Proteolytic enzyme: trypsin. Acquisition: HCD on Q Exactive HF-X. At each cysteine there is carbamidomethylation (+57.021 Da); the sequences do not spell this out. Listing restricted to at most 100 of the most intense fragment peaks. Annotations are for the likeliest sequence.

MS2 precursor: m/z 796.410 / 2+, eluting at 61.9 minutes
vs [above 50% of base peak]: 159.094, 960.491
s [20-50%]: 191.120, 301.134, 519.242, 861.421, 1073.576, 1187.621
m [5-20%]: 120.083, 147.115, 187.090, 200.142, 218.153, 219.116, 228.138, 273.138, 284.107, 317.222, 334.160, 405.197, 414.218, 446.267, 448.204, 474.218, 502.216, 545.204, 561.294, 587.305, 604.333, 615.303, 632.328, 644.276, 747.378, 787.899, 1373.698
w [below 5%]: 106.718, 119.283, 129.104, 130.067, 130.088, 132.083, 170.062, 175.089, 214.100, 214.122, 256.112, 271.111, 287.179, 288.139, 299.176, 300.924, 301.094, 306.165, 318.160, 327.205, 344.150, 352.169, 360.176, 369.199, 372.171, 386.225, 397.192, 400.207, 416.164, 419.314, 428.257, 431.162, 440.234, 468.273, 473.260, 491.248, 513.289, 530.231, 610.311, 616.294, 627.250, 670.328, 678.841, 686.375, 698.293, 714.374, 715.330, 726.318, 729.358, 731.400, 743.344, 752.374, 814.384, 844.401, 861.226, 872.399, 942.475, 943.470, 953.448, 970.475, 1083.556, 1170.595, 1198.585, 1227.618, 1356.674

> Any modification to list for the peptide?
No.

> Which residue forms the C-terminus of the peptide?
Lysine [K].

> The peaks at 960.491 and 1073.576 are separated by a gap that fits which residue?
Gap 113.085: leucine or isoleucine (L/I), residue mass 113.084.

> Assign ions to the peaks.
m/z 147.115: y1
m/z 218.153: y2
m/z 317.222: y3
m/z 446.267: y4
m/z 561.294: y5
m/z 747.378: y6
m/z 861.421: y7
m/z 960.491: y8
m/z 1073.576: y9
m/z 1187.621: y10
m/z 1373.698: y11
m/z 219.116: b2
m/z 405.197: b3
m/z 519.242: b4
m/z 632.328: b5
m/z 731.400: b6
m/z 129.104: y1-H2O
m/z 130.088: y1-NH3
m/z 200.142: y2-H2O
m/z 428.257: y4-H2O
m/z 844.401: y7-NH3
m/z 942.475: y8-H2O
m/z 943.470: y8-NH3
m/z 1170.595: y10-NH3
m/z 1356.674: y11-NH3
m/z 678.841: y11-NH3++
m/z 752.374: y12-NH3++
m/z 502.216: b4-NH3
m/z 615.303: b5-NH3
m/z 714.374: b6-NH3
m/z 191.120: a2
m/z 491.248: a4
m/z 604.333: a5
m/z 787.899: prec-NH3++
m/z 214.122: int. VN
m/z 228.138: int. NI
m/z 273.138: int. WN-CO
m/z 301.134: int. WN
m/z 306.165: int. FW-CO
m/z 327.205: int. NIV
m/z 334.160: int. FW
m/z 344.150: int. DEV
m/z 414.218: int. WNI
m/z 416.164: int. NWD
m/z 431.162: int. WDE
m/z 448.204: int. FWN
m/z 513.289: int. WNIV
m/z 530.231: int. WDEV
m/z 545.204: int. NWDE
m/z 120.083: imm. F
m/z 159.094: imm. W

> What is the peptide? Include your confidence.
AFWNIVNWDEVAK 99%

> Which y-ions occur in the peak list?
y1, y2, y3, y4, y5, y6, y7, y8, y9, y10 and y11.

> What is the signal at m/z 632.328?
The peak at m/z 632.328 is the ion b5, which here means the first 5 residues (AFWNI), charge 1+.

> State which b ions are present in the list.
b2, b3, b4, b5 and b6.

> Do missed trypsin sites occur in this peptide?
None were missed.